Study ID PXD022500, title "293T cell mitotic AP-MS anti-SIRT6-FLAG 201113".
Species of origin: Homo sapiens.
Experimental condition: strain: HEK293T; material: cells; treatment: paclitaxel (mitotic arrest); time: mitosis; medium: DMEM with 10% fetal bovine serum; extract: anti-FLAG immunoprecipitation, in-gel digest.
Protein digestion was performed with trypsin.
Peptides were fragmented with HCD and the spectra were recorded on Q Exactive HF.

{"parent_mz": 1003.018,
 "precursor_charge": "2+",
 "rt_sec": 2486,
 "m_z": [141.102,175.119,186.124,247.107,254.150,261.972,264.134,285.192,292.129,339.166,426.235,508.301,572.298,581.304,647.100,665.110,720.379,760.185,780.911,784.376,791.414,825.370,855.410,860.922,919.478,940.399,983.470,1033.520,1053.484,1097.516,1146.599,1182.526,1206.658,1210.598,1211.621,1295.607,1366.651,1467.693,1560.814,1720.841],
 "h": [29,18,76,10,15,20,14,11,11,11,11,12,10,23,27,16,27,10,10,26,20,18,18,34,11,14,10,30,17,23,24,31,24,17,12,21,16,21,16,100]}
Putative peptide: (+57.02)-KVPGVTAIELDEDTGTFR (confidence 0.65); K(+57.02)VPGVTAIELDEDTGTFR (confidence 0.25)
These differ only in where the modification sits.
Taxon: Homo sapiens
Ions assigned for the leading candidate:
mz,ion
1720.84,y(16)
186.12,b(1)
860.92,y(16)²⁺
1182.53,y(10)
581.30,y(5)
1467.69,y(13)
1295.61,y(11)
825.37,y(7)
175.12,y(1)
1053.48,y(9)
1366.65,y(12)
254.15,int(VPG)
940.40,y(8)
426.24,int(PGVTA)
285.19,b(2)